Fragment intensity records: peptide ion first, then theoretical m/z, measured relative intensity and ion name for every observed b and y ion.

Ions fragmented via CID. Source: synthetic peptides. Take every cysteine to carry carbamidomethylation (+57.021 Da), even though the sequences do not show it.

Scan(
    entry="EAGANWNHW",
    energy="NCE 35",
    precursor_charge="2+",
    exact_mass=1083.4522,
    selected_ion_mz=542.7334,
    ms2={201.087: (4, "b(2)"), 205.097: (19, "y(1)"), 342.156: (26, "y(2)"), 378.664: (11, "y(5)++"), 414.183: (7, "y(6)++"), 440.688: (15, "b(8)++"), 443.188: (41, "b(5)"), 456.199: (74, "y(3)"), 478.212: (11, "y(8)++"), 642.278: (100, "y(4)"), 756.321: (89, "y(5)"), 827.358: (4, "y(6)"), 880.370: (15, "b(8)"), 884.380: (26, "y(7)")}
)

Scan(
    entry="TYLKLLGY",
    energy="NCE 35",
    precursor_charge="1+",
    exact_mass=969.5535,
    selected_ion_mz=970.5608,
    ms2={378.202: (9, "b(3)"), 506.297: (11, "b(4)"), 593.366: (11, "y(5)"), 619.381: (42, "b(5)"), 706.450: (10, "y(6)"), 732.465: (100, "b(6)"), 789.487: (52, "b(7)")}
)

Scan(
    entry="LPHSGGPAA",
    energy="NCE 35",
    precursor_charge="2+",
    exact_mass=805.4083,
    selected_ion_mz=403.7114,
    ms2={211.144: (1, "b(2)"), 258.145: (5, "y(3)"), 315.166: (2, "y(4)"), 323.669: (15, "b(7)++"), 347.169: (3, "y(8)++"), 348.203: (6, "b(3)"), 359.188: (100, "b(8)++"), 372.188: (3, "y(5)"), 435.235: (3, "b(4)"), 459.220: (4, "y(6)"), 492.257: (1, "b(5)"), 549.278: (6, "b(6)"), 596.279: (1, "y(7)"), 646.331: (2, "b(7)"), 693.331: (3, "y(8)"), 717.368: (15, "b(8)")}
)

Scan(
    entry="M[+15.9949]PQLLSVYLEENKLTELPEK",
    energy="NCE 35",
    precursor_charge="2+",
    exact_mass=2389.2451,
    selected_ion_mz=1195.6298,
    ms2={373.154: (43, "b(3)"), 486.238: (49, "b(4)"), 599.322: (27, "b(5)"), 600.827: (2, "y(10)++"), 615.335: (12, "y(5)"), 686.354: (16, "b(6)"), 716.383: (39, "y(6)"), 721.891: (10, "y(12)++"), 781.400: (2, "b(13)++"), 785.423: (12, "b(7)"), 803.422: (2, "y(13)++"), 829.467: (18, "y(7)"), 837.942: (4, "b(14)++"), 852.956: (4, "y(14)++"), 888.466: (2, "b(15)++"), 896.472: (8, "y(15)++"), 948.486: (12, "b(8)"), 953.014: (2, "y(16)++"), 957.562: (20, "y(8)"), 1009.556: (33, "y(17)++"), 1058.056: (4, "b(18)++"), 1061.570: (20, "b(9)"), 1071.604: (33, "y(9)"), 1073.586: (88, "y(18)++"), 1122.577: (31, "b(19)++"), 1200.647: (8, "y(10)"), 1319.655: (6, "b(11)"), 1329.690: (47, "y(11)"), 1433.698: (4, "b(12)"), 1442.774: (43, "y(12)"), 1561.793: (4, "b(13)"), 1605.837: (100, "y(13)"), 1674.877: (12, "b(14)"), 1704.905: (35, "y(14)"), 1775.925: (10, "b(15)"), 1791.938: (49, "y(15)"), 1904.967: (47, "b(16)")}
)

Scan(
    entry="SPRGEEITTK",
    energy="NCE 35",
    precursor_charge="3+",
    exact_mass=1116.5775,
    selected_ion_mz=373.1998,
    ms2={147.113: (6, "y(1)"), 171.100: (2, "b(3)++"), 175.108: (3, "y(3)++"), 185.092: (3, "b(2)"), 199.611: (2, "b(4)++"), 231.650: (18, "y(4)++"), 248.160: (9, "y(2)"), 264.132: (22, "b(5)++"), 296.171: (8, "y(5)++"), 328.654: (50, "b(6)++"), 341.193: (7, "b(3)"), 349.208: (100, "y(3)"), 385.196: (13, "b(7)++"), 389.203: (3, "y(7)++"), 398.215: (3, "b(4)"), 435.719: (8, "b(8)++"), 462.292: (40, "y(4)"), 467.254: (38, "y(8)++"), 486.243: (8, "b(9)++"), 515.780: (38, "y(9)++"), 527.257: (13, "b(5)"), 591.335: (15, "y(5)"), 656.300: (42, "b(6)"), 769.384: (3, "b(7)")}
)

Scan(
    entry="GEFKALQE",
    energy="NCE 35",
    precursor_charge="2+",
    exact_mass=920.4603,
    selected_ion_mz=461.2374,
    ms2={148.060: (31, "y(1)"), 187.071: (39, "b(2)"), 276.119: (37, "y(2)"), 334.140: (13, "b(3)"), 368.205: (15, "y(6)++"), 387.711: (35, "b(7)++"), 389.203: (8, "y(3)"), 432.727: (3, "y(7)++"), 533.272: (7, "b(5)"), 588.335: (32, "y(5)"), 646.356: (57, "b(6)"), 735.404: (88, "y(6)"), 774.414: (100, "b(7)")}
)

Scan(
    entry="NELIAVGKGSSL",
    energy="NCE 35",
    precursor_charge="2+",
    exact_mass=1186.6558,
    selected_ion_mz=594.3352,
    ms2={219.134: (8, "y(2)"), 244.093: (15, "b(2)"), 306.166: (1, "y(3)"), 357.177: (51, "b(3)"), 363.187: (4, "y(4)"), 413.245: (2, "b(8)++"), 416.250: (4, "y(9)++"), 441.756: (8, "b(9)++"), 470.261: (52, "b(4)"), 472.792: (13, "y(10)++"), 485.272: (5, "b(10)++"), 491.282: (15, "y(5)"), 528.788: (55, "b(11)++"), 537.314: (34, "y(11)++"), 541.298: (28, "b(5)"), 548.304: (93, "y(6)"), 640.366: (52, "b(6)"), 647.372: (33, "y(7)"), 697.388: (10, "b(7)"), 718.409: (100, "y(8)"), 825.483: (14, "b(8)"), 831.493: (43, "y(9)"), 882.504: (2, "b(9)"), 944.578: (19, "y(10)"), 969.536: (16, "b(10)"), 1056.568: (6, "b(11)")}
)

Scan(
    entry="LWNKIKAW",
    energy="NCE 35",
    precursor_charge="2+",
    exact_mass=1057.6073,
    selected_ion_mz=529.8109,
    ms2={205.097: (55, "y(1)"), 259.160: (5, "y(4)++"), 276.134: (24, "y(2)"), 300.171: (37, "b(2)"), 323.208: (18, "y(5)++"), 328.200: (5, "b(5)++"), 380.229: (16, "y(6)++"), 392.247: (5, "b(6)++"), 404.229: (21, "y(3)"), 414.214: (24, "b(3)"), 427.766: (42, "b(7)++"), 473.269: (55, "y(7)++"), 517.313: (47, "y(4)"), 542.309: (16, "b(4)"), 645.408: (24, "y(5)"), 655.393: (26, "b(5)"), 759.451: (100, "y(6)"), 783.488: (18, "b(6)"), 854.525: (47, "b(7)"), 945.531: (5, "y(7)")}
)

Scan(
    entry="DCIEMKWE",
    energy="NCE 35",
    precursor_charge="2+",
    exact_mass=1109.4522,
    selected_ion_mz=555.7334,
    ms2={276.065: (50, "b(2)"), 297.141: (2, "y(4)++"), 334.140: (24, "y(2)"), 361.663: (2, "y(5)++"), 389.149: (23, "b(3)"), 418.205: (3, "y(6)++"), 462.235: (33, "y(3)"), 482.207: (22, "b(7)++"), 498.220: (15, "y(7)++"), 518.192: (31, "b(4)"), 593.275: (41, "y(4)"), 649.232: (28, "b(5)"), 722.318: (100, "y(5)"), 777.327: (19, "b(6)"), 835.402: (71, "y(6)"), 963.406: (43, "b(7)")}
)

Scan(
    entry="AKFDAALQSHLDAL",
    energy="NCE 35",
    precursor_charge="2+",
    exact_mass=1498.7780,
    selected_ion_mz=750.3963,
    ms2={347.208: (4, "b(3)"), 431.250: (3, "y(4)"), 462.235: (12, "b(4)"), 519.783: (1, "y(10)++"), 533.272: (9, "b(5)"), 535.275: (5, "b(10)++"), 568.309: (9, "y(5)"), 591.817: (17, "b(11)++"), 604.309: (14, "b(6)"), 649.330: (49, "b(12)++"), 655.341: (22, "y(6)"), 684.849: (100, "b(13)++"), 714.878: (4, "y(13)++"), 717.393: (17, "b(7)"), 783.400: (14, "y(7)"), 845.452: (18, "b(8)"), 896.484: (20, "y(8)"), 932.484: (7, "b(9)"), 967.521: (18, "y(9)"), 1038.558: (17, "y(10)"), 1069.542: (11, "b(10)"), 1153.585: (10, "y(11)"), 1182.627: (5, "b(11)"), 1297.654: (2, "b(12)"), 1300.653: (20, "y(12)")}
)

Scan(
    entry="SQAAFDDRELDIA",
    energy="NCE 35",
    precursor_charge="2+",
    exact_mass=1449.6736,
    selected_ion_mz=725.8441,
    ms2={216.098: (2, "b(2)"), 287.135: (3, "b(3)"), 318.166: (2, "y(3)"), 358.172: (3, "b(4)"), 505.241: (3, "b(5)"), 560.293: (3, "y(5)"), 567.265: (4, "b(10)++"), 618.299: (2, "y(11)++"), 620.267: (3, "b(6)"), 624.778: (100, "b(11)++"), 681.320: (65, "b(12)++"), 682.328: (47, "y(12)++"), 716.394: (6, "y(6)"), 831.421: (4, "y(7)"), 891.396: (5, "b(8)"), 946.448: (9, "y(8)"), 1020.438: (4, "b(9)"), 1093.516: (9, "y(9)"), 1133.522: (17, "b(10)"), 1164.553: (6, "y(10)"), 1235.590: (8, "y(11)"), 1248.549: (24, "b(11)")}
)